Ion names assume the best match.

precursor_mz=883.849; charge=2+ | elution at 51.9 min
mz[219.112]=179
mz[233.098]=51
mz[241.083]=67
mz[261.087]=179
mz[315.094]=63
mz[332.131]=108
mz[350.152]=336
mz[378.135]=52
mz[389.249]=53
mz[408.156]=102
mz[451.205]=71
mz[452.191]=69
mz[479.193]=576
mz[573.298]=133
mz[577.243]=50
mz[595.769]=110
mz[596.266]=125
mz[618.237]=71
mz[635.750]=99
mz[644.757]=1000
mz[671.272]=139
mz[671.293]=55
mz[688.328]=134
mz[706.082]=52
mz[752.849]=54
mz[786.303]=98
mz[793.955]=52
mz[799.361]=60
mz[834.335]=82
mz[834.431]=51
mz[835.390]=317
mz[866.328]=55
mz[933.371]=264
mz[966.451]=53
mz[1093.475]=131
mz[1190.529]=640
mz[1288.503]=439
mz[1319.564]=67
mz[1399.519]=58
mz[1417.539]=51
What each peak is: 389.249: y3; 671.272: y5; 786.303: y6; 933.371: y7; 1288.503: y10; 644.757: y10^2+; 1417.539: y11; 219.112: b2; 350.152: b3; 479.193: b4; 834.335: b7; 573.298: y5-98; 688.328: y6-98; 835.390: y7-98; 1093.475: y9-98; 1190.529: y10-98; 595.769: y10-98^2+; 635.750: y10-18^2+; 1319.564: y11-98; 261.087: ME internal; 618.237: PEEFD internal; 596.266: y10-98^2+ M+1
ID: FAMEPEEFDS[Phospho]DTLR
Reliability: 80%
Next best: FAMEPEEFDSDT[Phospho]LR - 15%
Measured neutral mass: 1765.683 Da

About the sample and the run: The sample was prepared from Homo sapiens. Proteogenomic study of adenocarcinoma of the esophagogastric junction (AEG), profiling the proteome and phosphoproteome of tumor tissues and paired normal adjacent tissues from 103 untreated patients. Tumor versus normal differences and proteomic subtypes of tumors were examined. Digest: trypsin. Note that the instrument was autoflex.